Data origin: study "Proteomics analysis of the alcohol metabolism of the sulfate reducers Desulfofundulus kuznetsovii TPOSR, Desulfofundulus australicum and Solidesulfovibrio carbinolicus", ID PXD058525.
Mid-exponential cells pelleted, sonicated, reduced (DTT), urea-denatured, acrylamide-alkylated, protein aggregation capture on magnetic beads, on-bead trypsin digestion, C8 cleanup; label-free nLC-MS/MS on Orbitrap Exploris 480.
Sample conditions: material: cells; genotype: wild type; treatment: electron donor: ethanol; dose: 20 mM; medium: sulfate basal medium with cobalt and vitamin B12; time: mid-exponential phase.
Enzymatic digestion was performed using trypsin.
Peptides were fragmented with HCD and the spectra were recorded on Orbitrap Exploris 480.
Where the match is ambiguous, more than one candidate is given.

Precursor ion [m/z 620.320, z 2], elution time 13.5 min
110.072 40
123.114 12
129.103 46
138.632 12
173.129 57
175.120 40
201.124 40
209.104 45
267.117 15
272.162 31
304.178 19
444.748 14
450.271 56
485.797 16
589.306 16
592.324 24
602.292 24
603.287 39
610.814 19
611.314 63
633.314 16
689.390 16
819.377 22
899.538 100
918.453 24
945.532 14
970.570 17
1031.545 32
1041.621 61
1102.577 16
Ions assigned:
imm H 110.072
y1 175.120
b2 209.104
b3-H2O 304.178
b6-H2O 589.306
precursor-H2O++ 611.314
y6 633.314
y8 819.377
y9 918.453
y10 1031.545
y11 1102.577
Top candidate: HALVADMAAQGR, probability 99%
Mods: none; Chemical formula: C51H86N18O16S; Monoisotopic mass: 1238.6190 Da; Matched intensity: 35%; Cleavages seen: 6 of 11; From protein: Methyl-accepting chemotaxis protein (C3Y92_16285, A0A4P6HNQ7); Residues: 346-357; Order taken from the database: A5-D6, M7-G11